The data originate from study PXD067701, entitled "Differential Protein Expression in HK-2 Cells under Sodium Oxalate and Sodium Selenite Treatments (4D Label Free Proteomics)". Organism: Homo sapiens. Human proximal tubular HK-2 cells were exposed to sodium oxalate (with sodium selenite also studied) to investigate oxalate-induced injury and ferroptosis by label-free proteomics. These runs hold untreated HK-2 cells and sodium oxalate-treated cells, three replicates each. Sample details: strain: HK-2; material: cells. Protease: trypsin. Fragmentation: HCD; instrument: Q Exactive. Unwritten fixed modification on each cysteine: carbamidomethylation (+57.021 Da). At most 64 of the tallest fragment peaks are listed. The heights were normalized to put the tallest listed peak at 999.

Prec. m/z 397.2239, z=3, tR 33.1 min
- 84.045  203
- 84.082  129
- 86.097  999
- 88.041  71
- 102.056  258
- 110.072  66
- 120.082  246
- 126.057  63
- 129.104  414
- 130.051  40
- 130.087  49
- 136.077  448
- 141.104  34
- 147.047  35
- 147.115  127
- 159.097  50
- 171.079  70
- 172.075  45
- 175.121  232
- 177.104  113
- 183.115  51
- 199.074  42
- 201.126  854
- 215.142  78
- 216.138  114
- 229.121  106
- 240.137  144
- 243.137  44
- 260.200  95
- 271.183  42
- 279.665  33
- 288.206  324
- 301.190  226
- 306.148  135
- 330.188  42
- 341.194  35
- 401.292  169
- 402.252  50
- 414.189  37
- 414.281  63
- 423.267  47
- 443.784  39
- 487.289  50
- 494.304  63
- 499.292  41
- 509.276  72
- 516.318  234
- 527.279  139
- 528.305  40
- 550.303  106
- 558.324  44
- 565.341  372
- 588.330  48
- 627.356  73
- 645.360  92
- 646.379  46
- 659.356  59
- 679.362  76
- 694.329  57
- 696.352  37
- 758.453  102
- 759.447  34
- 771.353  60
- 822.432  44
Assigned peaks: 175.121: y1 +R, 288.206: y2 +L, 401.292: y3 +L, 516.318: y4 +D, 645.360: y5 +E, 758.453: y6 +L, 443.784: y7^2 +K, 487.289: y8^2 +S, 271.183: y2-NH3, 499.292: y4-NH3, 627.356: y5-H2O, 199.074: b2-H2O, 527.279: b5-H2O, 771.353: b7-H2O, 102.056: a1, 84.045: Imm-E-H2O, 84.082: Imm-K-NH3, 86.097: Imm-L/I, 88.041: Imm-D
Suggested sequence: ESSKLEDLLR 99%
Chemical formula: C50H88N14O19 | Monoisotopic mass: 1188.6350 Da | Backbone bonds with an ion: 8 of 9 | Protein match: X-ray repair cross-complementing protein 6 (XRCC6, P12956) | Residues: 235-244 | Observed mass: 1188.650 Da | Residues whose order the peaks leave open: E1-S2